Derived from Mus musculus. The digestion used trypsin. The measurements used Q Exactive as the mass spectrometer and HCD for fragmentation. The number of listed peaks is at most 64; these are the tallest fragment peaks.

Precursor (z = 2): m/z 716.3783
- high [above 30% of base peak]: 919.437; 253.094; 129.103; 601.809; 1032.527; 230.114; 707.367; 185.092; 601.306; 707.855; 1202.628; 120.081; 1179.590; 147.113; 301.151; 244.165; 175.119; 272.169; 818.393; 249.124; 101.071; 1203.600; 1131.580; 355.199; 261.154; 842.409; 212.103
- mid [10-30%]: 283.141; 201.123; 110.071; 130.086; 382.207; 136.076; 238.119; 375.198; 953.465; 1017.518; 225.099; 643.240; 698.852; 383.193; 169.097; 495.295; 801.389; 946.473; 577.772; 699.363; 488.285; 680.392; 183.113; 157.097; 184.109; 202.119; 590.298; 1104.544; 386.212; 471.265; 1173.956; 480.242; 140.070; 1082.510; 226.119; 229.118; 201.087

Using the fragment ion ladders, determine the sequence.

With m/z 716.3783 and charge 2+, the precursor has a neutral mass of 1430.742 Da.

y-ion ladder, read starting at the C-terminus, from H2O plus a proton (19.018):
y1 175.119: +156.101 = R
y2 272.169: +97.050 = P
y3 386.212: +114.043 = N
y5 590.298: +204.086 = a gap consistent with F + G
y7 818.393: +228.095 = a gap consistent with D + L/I, or E + V, or M + P, or N + N
y8 919.437: +101.044 = T
y9 1032.527: +113.090 = L/I
y10 1131.580: +99.053 = V
y11 1202.628: +71.048 = A
Gap between the last y ion and the whole peptide (MH+): 229.12 = a gap consistent with Q + T

Reading from the N-terminal end, the b series starts at a proton (1.007):
b2 230.114: +229.107 = a gap consistent with Q + T
b3 301.151: +71.037 = A

What the steps support is [gap 229.107]AVLT[gap 228.095][gap 204.086]NPR; they leave the rest open. Read L as L or I.

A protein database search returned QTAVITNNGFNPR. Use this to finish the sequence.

QT accounts for the 229.107 gap (calc. 229.106).
NN accounts for the 228.095 gap (calc. 228.086).
GF accounts for the 204.086 gap (calc. 204.090).
Its calculated mass is 1430.727 Da, and the precursor gives 1430.742.

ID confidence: secure
Ion assignments:
919.437 y8
601.809 y11++
1032.527 y9
230.114 b2
707.367 parent-H2O++
707.855 parent-NH3++
1202.628 y11
120.081 immonium F
301.151 b3
175.119 y1
272.169 y2
818.393 y7
101.071 a1
1131.580 y10
212.103 b2-H2O
283.141 b3-H2O
382.207 b4-H2O
383.193 b4-NH3
495.295 b5-H2O
202.119 a2
590.298 y5
386.212 y3